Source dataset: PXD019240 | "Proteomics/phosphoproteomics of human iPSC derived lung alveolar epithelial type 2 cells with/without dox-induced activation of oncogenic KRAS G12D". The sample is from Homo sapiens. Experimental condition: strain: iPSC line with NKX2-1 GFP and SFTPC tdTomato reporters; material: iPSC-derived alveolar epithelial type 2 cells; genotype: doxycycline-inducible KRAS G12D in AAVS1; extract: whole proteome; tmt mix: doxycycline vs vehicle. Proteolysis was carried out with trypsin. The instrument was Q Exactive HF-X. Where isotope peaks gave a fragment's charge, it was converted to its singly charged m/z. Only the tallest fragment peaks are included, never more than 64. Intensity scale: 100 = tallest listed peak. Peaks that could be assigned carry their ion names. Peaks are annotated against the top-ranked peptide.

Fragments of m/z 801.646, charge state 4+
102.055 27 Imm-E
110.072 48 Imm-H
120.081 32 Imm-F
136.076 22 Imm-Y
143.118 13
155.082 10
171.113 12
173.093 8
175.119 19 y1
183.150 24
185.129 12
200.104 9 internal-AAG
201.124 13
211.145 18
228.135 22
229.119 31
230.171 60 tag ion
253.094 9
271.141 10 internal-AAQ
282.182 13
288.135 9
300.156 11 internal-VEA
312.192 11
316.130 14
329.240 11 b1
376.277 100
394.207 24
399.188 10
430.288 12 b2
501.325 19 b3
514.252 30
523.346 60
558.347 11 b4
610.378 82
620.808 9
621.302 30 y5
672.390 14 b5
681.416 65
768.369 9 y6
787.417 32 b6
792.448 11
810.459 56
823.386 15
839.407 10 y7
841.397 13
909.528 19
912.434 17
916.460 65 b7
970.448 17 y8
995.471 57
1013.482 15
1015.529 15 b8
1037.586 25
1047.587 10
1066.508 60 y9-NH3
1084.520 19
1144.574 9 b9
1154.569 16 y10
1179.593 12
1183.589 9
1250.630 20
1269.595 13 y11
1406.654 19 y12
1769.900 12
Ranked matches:
* [TMT6plex]-VTAGNDEVEAAAQAAGIHDAIMAFPEGYR (near certain)
Monoisotopic mass: 3202.5556 Da; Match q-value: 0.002; Source protein: ATP-binding cassette sub-family B member 6 (ABCB6, Q9NP58); Position in protein: 689-717; Organism: Homo sapiens; Residues whose order the peaks leave open: A10-I17, A20-I21, P25-Y28